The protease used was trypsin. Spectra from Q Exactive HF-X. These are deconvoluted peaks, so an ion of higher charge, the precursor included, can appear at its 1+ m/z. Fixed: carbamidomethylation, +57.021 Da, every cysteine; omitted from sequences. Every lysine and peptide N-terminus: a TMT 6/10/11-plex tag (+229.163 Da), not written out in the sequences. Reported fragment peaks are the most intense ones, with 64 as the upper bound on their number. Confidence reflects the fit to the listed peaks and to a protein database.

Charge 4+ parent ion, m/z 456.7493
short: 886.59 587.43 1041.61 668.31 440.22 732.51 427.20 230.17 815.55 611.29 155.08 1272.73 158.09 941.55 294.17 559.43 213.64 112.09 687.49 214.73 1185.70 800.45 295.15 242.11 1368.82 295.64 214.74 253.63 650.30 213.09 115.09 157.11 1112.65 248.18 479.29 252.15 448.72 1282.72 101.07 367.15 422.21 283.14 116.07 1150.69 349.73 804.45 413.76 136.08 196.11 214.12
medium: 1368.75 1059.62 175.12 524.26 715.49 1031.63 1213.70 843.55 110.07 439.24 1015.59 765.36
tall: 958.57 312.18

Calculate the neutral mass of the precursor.
Take the m/z, subtract 1.00728, multiply what remains by 4, and you get 1822.968 Da.

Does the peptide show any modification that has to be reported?
None to report.

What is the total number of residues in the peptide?
A total of 12 residues.

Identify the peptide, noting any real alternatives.
KQQDTPGSPDHR
How sure: 0.99

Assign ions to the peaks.
175.12 y1+; 312.18 y2+; 427.20 y3+; 524.26 y4+; 611.29 y5+; 668.31 y6+; 765.36 y7+; 587.43 b1+; 715.49 b2+; 843.55 b3+; 958.57 b4+; 1059.62 b5+; 1213.70 b7+; 157.11 y1-H2O+; 158.09 y1-NH3+; 294.17 y2-H2O+; 295.15 y2-NH3+; 253.63 y4-H2O++; 650.30 y6-H2O+; 349.73 b2-NH3++; 413.76 b3-NH3++; 941.55 b4-NH3+; 1041.61 b5-H2O+; 1282.72 b8-H2O+; 559.43 a1+; 687.49 a2+; 815.55 a3+; 1031.63 a5+; 1185.70 a7+; 155.08 int. PG; 213.09 int. PD; 242.11 int. PGS; 101.07 imm Q; 110.07 imm H; 112.09 imm R-NH3; 230.17 cleaved tag